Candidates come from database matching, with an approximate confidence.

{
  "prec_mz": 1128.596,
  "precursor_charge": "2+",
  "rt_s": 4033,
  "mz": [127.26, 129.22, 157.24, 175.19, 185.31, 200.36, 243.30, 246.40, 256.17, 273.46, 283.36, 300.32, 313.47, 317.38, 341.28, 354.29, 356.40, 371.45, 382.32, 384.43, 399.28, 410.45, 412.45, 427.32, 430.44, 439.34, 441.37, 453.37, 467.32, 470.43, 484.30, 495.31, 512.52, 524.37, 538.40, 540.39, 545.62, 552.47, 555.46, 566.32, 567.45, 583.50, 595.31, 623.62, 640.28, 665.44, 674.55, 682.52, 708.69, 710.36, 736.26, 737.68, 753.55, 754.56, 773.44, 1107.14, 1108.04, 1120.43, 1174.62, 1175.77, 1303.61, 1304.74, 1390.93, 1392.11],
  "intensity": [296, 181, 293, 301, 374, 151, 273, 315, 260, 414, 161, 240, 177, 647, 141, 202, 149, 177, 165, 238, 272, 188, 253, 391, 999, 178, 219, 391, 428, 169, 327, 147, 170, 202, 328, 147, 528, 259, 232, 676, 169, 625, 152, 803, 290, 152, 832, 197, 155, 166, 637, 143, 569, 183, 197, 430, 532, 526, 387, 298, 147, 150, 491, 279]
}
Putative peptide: AIAK[+43.0058]GVGIISEGNETVEDIAAR
How sure: 90%
Formula: C95H162N28O35 | Matched intensity: 55% | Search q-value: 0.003 | Residues whose order the peaks leave open: A1-I2, G7-I8, G12-T15
Marked peaks: 175.19 [y1], 246.40 [y2], 317.38 [y3], 430.44 [y4], 545.62 [y5], 674.55 [y6], 773.44 [y7], 1174.62 [y11], 1303.61 [y12], 1390.93 [y13], 185.31 [b2], 256.17 [b3], 427.32 [b4], 484.30 [b5], 583.50 [b6], 753.55 [b8], 300.32 [y3-17], 412.45 [y4-18], 410.45 [b4-17], 467.32 [b5-17], 623.62 [b7-17], 399.28 [a4], 555.46 [a6], 157.24 [a2 or y1-18], 754.56 [b8 iso1], 1175.77 [y11 iso1], 1304.74 [y12 iso1], 1392.11 [y13 iso1]

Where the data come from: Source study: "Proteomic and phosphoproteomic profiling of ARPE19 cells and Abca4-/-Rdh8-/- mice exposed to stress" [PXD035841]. The study's record names Homo sapiens and Mus musculus. Experimental condition: genotype: Abca4-/-Rdh8-/- double knockout; material: retina. Peptides were produced with trypsin as the protease. Spectra from Orbitrap Fusion Lumos, fragmentation method HCD. Fragments were measured at unit resolution, so match them within 0.5 m/z.